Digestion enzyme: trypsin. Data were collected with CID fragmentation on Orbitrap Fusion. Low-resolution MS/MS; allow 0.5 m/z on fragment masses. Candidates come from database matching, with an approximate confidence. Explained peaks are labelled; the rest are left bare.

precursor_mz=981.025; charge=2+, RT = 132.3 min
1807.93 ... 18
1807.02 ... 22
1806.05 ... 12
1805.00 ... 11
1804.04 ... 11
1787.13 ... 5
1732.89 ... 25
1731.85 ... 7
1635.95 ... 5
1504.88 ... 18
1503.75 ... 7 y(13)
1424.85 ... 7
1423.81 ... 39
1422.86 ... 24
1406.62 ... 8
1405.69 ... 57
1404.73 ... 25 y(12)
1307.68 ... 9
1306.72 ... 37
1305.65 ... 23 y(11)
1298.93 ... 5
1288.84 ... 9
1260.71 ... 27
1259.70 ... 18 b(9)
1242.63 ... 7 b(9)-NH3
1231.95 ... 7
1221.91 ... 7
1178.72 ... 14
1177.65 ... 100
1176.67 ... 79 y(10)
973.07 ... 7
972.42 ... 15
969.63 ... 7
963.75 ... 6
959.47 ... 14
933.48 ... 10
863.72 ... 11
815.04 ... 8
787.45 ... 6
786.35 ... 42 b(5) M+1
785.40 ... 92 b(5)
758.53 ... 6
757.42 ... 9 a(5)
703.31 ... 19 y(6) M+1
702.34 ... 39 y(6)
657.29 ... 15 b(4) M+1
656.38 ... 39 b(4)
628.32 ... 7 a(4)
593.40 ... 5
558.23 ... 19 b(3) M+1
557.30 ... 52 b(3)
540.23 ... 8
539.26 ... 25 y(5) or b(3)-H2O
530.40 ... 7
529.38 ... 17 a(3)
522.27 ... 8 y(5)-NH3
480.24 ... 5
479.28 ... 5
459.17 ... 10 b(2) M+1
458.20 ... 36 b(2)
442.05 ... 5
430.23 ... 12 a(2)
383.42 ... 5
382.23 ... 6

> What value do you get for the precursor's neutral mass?
Neutral mass = 2 × (m/z − 1.00728) = 1960.035 Da.

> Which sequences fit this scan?
(+229.16)-PMVVEPFTEYPPLGR (99%)